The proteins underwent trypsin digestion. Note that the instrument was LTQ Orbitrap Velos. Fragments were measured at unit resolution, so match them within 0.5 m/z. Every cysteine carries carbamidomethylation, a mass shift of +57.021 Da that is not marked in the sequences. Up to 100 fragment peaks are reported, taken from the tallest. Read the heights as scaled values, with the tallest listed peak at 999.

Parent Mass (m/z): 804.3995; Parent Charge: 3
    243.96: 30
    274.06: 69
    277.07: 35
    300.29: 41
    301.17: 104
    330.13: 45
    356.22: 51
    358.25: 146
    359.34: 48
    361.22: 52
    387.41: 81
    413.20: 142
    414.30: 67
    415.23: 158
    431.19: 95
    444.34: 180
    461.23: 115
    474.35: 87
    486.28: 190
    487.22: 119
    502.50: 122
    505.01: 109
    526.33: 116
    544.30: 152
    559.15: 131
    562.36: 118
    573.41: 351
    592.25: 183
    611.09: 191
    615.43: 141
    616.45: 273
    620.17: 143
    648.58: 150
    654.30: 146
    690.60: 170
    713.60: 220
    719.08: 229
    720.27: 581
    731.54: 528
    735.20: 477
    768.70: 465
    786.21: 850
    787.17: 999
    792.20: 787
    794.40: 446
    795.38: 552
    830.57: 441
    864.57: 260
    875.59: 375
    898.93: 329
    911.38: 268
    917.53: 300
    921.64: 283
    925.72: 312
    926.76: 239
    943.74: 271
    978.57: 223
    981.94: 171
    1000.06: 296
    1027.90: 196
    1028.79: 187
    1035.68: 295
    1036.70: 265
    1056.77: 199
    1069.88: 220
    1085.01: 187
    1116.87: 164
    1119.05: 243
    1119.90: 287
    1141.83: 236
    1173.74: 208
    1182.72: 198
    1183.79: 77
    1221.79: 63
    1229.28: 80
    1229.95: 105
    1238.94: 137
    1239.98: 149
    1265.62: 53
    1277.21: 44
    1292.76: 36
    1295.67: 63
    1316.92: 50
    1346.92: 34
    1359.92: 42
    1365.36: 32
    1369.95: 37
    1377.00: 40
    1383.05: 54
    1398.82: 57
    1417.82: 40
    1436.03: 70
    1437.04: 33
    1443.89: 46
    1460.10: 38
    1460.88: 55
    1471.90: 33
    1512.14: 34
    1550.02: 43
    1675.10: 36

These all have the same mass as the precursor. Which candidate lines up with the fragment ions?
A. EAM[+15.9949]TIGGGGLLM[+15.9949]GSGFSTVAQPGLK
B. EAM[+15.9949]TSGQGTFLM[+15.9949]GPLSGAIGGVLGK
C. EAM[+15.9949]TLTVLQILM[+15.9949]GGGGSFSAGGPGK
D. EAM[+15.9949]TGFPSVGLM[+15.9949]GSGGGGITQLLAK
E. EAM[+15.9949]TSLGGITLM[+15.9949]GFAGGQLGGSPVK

C = EAM[+15.9949]TLTVLQILM[+15.9949]GGGGSFSAGGPGK.

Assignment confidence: 99%
Fragment annotation: {"y3": 301.17, "y4": 358.25, "y5": 415.23, "y6": 486.28, "y6++": 243.96, "y7": 573.41, "y10": 864.57, "y11": 921.64, "y12": 978.57, "y13": 1035.68, "y14": 1182.72, "y14++": 592.25, "y15": 1295.67, "y15++": 648.58, "y17++": 768.70, "y20++": 925.72, "y24++": 1141.83, "b5": 562.36, "b8": 875.59, "b9++": 502.50, "b11": 1229.95, "b11++": 615.43, "b12": 1377.00, "b21++": 1027.90, "b3-H2O": 330.13, "b4-H2O": 431.19, "b5-H2O": 544.30, "y4 M+1": 359.34, "y14 M+1": 1183.79}